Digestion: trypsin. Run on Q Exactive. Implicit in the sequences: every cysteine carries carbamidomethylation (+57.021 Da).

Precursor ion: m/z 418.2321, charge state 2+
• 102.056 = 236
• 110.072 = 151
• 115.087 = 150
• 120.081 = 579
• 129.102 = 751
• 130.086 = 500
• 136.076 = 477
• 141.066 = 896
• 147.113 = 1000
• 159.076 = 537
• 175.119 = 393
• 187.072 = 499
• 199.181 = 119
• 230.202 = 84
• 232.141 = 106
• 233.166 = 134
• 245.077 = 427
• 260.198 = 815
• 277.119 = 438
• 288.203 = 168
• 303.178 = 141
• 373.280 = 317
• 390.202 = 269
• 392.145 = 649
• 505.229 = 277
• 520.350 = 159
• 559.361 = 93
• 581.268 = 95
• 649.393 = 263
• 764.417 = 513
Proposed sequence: ADEFIIK (prob. 99%)
Share of listed intensity explained: 73%
Fragment assignments: imm. E = 102.056, imm. F = 120.081, y1-H2O = 129.102, y1-NH3 = 130.086, y1 = 147.113, a2 = 159.076, b2 = 187.072, internal DE = 245.077, y2 = 260.198, internal EF = 277.119, y3 = 373.280, internal EFI = 390.202, internal DEF = 392.145, internal DEFI = 505.229, y4 = 520.350, y5 = 649.393, y6 = 764.417